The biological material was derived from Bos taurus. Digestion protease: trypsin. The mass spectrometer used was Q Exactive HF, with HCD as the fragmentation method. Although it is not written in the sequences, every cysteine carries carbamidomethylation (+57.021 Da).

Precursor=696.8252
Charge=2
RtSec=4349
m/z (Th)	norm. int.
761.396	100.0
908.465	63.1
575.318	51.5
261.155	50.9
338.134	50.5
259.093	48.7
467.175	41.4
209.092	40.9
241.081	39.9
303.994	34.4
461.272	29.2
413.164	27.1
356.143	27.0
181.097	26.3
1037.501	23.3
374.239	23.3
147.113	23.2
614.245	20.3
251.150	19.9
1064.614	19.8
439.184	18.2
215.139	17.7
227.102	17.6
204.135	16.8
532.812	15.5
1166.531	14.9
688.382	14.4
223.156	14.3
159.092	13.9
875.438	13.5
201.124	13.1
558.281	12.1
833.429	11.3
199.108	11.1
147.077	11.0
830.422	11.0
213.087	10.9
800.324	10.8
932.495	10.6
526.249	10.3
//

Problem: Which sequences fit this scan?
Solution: EPEEFWNSLGGK
Certainty: confident, 99%
Next best: n/a

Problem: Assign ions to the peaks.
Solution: {"y1": 147.113, "y2": 204.135, "y3": 261.155, "y4": 374.239, "y5": 461.272, "y6": 575.318, "y7": 761.396, "y8": 908.465, "y9": 1037.501, "y10": 1166.531, "b2": 227.102, "b3": 356.143, "y6-NH3": 558.281, "b2-H2O": 209.092, "b3-H2O": 338.134, "b4-H2O": 467.175, "b5-H2O": 614.245, "b6-H2O": 800.324, "a2": 199.108, "internal SL": 201.124, "internal EE-H2O": 241.081, "internal EE": 259.093, "imm W": 159.092}

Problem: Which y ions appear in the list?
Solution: y1, y2, y3, y4, y5, y6, y7, y8, y9 and y10.

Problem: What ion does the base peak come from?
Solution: The peak at m/z 761.396 comes from y7, that is, the last 7 residues (WNSLGGK), charge 1+.

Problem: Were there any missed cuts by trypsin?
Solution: Missed sites: 0.

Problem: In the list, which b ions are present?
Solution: b2 and b3.